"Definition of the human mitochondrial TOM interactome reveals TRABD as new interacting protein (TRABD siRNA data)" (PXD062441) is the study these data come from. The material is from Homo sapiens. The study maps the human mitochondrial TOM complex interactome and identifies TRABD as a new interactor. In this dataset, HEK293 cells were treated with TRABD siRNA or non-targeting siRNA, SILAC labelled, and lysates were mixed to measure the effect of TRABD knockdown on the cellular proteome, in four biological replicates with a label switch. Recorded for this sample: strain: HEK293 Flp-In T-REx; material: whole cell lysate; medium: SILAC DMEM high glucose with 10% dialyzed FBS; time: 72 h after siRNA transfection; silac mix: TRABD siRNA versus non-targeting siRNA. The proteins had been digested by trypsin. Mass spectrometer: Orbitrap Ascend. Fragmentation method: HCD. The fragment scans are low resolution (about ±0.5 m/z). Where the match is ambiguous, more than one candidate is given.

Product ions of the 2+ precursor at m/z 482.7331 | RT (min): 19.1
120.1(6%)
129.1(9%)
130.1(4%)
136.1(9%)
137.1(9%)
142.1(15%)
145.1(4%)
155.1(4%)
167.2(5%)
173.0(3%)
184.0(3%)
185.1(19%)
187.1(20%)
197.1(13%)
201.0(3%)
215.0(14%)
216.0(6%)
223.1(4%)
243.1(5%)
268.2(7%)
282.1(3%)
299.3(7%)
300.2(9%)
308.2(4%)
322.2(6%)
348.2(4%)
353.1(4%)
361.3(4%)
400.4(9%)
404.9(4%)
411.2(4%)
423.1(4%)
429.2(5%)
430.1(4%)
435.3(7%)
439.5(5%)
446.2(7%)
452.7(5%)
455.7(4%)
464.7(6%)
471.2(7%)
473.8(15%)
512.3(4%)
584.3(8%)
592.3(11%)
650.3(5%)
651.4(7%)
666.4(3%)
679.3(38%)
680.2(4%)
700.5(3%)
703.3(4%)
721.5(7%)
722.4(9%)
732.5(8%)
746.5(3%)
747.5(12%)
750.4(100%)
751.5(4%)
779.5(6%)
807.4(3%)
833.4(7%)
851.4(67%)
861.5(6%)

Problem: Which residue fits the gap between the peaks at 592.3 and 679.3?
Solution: The gap amounts to 87.0; the matching residue is serine (S) at residue mass 87.0.

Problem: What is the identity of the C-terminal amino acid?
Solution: Arginine, R.

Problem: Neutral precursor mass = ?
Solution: Taking the proton mass 1.00728 off the m/z and then multiplying by 2 gives 963.452 Da.

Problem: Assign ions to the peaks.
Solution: 185.1 y1, 300.2 y2, 429.2 y3, 592.3 y4, 679.3 y5, 750.4 y6, 851.4 y7, 215.0 b2, 167.2 y1-H2O, 833.4 y7-H2O, 197.1 b2-H2O, 268.2 b3-H2O, 187.1 a2, 473.8 parent-H2O++, 136.1 immonium Y, 680.2 y5 isotope, 751.5 y6 isotope

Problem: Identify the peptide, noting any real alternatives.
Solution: ITASYEDR(+10.01)
Confidence: very high, 99%

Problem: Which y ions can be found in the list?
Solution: y1, y2, y3, y4, y5, y6 and y7.